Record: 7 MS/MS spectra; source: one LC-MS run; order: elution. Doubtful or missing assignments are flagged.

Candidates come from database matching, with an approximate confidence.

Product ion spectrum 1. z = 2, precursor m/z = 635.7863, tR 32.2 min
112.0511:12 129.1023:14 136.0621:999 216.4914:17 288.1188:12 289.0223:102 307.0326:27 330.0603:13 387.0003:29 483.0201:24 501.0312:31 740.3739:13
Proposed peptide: [+42.0106]-SSAGGEGPEAGPGR
Probability: 0.60
Annotation: b(3) (288.1188); y(8) (740.3739)

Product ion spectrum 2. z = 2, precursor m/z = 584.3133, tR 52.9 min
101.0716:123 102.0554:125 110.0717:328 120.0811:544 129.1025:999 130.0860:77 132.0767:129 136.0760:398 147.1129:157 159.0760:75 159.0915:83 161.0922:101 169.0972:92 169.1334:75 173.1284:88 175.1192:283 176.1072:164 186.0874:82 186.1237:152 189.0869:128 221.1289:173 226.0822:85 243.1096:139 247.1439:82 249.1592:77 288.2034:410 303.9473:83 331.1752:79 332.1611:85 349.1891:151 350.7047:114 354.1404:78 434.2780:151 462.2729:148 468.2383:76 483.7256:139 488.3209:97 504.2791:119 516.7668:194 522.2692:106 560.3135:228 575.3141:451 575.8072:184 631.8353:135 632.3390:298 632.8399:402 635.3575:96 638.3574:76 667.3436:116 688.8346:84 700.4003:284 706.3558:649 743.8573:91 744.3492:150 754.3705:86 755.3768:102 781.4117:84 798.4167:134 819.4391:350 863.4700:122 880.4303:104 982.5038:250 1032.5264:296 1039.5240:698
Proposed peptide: KGYIMASELR
Probability: 0.99
PTMs: none
Elemental formula: C51H86N14O15S
Theoretical neutral mass: 1166.6118 Da
Taxon: Mus musculus
Annotation: imm(E) (102.0554); imm(Y) (136.0760); b(2)-NH3 (169.0972); y(1) (175.1192); b(2) (186.1237); y(2) (288.2034); b(3)-H2O (331.1752); b(3)-NH3 (332.1611); b(3) (349.1891); a(4) (434.2780); b(4) (462.2729); y(4) (504.2791); y(5) (575.3141); y(6) (706.3558); y(7) (819.4391); b(8) (880.4303); y(8) (982.5038); y(9) (1039.5240)

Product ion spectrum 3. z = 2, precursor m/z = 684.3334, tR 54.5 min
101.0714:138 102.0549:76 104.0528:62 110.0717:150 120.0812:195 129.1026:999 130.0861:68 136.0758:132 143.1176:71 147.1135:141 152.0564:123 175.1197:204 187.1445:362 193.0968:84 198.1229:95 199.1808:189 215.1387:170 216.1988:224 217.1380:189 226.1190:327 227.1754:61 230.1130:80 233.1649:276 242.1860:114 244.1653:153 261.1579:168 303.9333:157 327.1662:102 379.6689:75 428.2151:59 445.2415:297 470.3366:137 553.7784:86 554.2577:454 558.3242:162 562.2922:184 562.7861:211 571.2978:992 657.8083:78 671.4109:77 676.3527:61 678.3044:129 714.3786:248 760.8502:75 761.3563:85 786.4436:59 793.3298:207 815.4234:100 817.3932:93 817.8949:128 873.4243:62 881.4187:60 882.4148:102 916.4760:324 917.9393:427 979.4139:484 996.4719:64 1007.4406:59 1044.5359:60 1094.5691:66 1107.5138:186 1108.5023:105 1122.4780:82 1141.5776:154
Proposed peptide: FIKWDEEASSR
Probability: 0.99
PTMs: none
Elemental formula: C61H90N16O20
Theoretical neutral mass: 1366.6517 Da
Taxon: Mus musculus
Annotation: imm(E) (102.0549); imm(F) (120.0812); y(1) (175.1197); a(2) (233.1649); b(2) (261.1579); y(9)++ (554.2577); y(6) (678.3044); y(7) (793.3298); y(8) (979.4139); y(9) (1107.5138)

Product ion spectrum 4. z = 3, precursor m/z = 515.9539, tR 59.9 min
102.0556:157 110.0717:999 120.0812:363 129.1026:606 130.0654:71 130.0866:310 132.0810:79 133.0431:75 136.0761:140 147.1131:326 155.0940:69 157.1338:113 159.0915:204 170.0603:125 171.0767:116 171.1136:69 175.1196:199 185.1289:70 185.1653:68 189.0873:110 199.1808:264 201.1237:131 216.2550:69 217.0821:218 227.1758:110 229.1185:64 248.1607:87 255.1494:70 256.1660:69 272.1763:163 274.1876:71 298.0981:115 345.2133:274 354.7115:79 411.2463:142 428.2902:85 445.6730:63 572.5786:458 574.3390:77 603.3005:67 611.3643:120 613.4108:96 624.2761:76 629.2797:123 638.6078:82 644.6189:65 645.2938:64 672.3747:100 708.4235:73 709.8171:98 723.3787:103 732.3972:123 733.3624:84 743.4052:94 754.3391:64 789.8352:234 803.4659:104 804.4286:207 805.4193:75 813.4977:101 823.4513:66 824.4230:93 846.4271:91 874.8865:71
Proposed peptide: KVIPHFTATADAFK
Probability: 0.90
PTMs: none
Elemental formula: C73H112N18O19
Theoretical neutral mass: 1544.8351 Da
Taxon: Mus musculus
Annotation: imm(H) (110.0717); imm(F) (120.0812); y(1)-H2O (129.1026); y(1)-NH3 (130.0866); y(1) (147.1131); y(11)++ (603.3005); y(7) (723.3787); y(8) (824.4230)

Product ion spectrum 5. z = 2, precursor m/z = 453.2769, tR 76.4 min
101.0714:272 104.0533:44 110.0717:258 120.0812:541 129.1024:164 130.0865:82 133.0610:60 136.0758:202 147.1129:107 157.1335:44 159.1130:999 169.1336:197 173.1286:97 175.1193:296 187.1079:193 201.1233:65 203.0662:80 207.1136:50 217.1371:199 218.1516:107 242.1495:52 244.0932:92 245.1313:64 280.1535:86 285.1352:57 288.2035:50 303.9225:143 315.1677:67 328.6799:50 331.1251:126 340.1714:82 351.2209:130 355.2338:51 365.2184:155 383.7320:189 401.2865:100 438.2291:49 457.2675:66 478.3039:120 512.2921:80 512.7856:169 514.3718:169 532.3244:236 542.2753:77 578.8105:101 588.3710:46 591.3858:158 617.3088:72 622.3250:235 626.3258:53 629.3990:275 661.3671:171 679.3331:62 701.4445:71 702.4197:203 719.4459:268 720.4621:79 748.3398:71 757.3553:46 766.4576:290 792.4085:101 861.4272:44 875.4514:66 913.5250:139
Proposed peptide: SVQLLFAK
Probability: 0.99
PTMs: none
Elemental formula: C43H72N10O11
Theoretical neutral mass: 904.5382 Da
Taxon: Mus musculus
Annotation: imm(Q) (101.0714); imm(F) (120.0812); y(1)-H2O (129.1024); y(1)-NH3 (130.0865); y(1) (147.1129); a(2) (159.1130); b(2) (187.1079); y(2)-NH3 (201.1233); y(2) (218.1516); b(3) (315.1677); internal QLL (355.2338); y(3) (365.2184); y(4) (478.3039); y(5) (591.3858); y(6)-NH3 (702.4197); y(6) (719.4459)
Probably co-isolated: LSDQFHDILIR/3 at m/z 452.92, with y(1) (175.1193); y(2) (288.2035); y(3) (401.2865); y(4) (514.3718); y(5) (629.3990); y(6) (766.4576); y(7) (913.5250)

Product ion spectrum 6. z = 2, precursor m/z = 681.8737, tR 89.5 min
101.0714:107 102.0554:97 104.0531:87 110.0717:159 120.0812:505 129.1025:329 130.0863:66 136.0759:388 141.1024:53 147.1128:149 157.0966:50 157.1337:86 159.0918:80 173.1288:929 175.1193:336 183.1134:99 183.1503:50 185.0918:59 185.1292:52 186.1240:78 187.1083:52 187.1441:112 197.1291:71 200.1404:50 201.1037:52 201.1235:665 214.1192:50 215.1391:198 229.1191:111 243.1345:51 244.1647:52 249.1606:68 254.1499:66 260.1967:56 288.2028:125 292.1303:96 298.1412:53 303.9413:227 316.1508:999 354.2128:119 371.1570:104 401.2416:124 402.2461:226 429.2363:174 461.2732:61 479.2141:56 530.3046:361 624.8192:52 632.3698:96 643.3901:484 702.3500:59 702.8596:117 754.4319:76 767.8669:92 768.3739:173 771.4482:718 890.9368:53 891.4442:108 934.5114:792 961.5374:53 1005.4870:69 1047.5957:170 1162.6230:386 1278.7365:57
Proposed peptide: SLDLYQLQNLR
Probability: 0.99
PTMs: none
Elemental formula: C60H99N17O19
Theoretical neutral mass: 1361.7303 Da
Taxon: Mus musculus
Annotation: imm(Q) (101.0714); imm(Y) (136.0759); a(2) (173.1288); y(1) (175.1193); b(2)-H2O (183.1134); b(2) (201.1235); internal LD (229.1191); y(2) (288.2028); internal YQ (292.1303); b(3)-H2O (298.1412); b(3) (316.1508); a(4) (401.2416); y(3) (402.2461); b(4) (429.2363); y(4) (530.3046); y(5) (643.3901); b(6)-H2O (702.3500); y(6) (771.4482); y(7) (934.5114); y(8) (1047.5957); y(9) (1162.6230)

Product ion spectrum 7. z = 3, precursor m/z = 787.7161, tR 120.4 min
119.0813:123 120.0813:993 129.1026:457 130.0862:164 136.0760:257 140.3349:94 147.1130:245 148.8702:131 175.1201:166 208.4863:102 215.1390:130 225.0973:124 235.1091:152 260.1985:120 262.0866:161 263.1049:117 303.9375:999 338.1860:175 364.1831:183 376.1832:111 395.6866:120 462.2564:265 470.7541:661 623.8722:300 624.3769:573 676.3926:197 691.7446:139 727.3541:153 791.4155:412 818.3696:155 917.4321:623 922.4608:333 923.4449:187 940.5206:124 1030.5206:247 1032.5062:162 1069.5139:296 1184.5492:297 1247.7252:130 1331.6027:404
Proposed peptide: KLQQC[+57.0215]C[+57.0215]VIFDFMDTLSDLK
Probability: 0.99
PTMs: carbamidomethylation on C5 and carbamidomethylation on C6
Elemental formula: C103H165N25O32S3
Theoretical neutral mass: 2360.1215 Da
Taxon: Mus musculus
Annotation: imm(F) (120.0813); y(1)-H2O (129.1026); y(1)-NH3 (130.0862); y(1) (147.1130); internal TL (215.1390); internal FD-CO (235.1091); y(2) (260.1985); internal FD (263.1049); y(4) (462.2564); y(6) (676.3926); y(7) (791.4155); b(6) (818.3696); b(7) (917.4321); y(8) (922.4608); b(8) (1030.5206); y(9) (1069.5139); y(10) (1184.5492); y(11) (1331.6027)

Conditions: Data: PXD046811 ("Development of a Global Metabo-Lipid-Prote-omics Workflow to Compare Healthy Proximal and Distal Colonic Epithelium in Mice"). Species of origin: Mus musculus. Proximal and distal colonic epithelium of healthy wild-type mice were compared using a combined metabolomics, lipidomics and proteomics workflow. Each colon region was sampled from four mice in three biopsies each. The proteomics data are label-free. Experimental condition: genotype: wild type; health: healthy. Digestion: trypsin. Spectra from Q Exactive HF-X, fragmentation method HCD.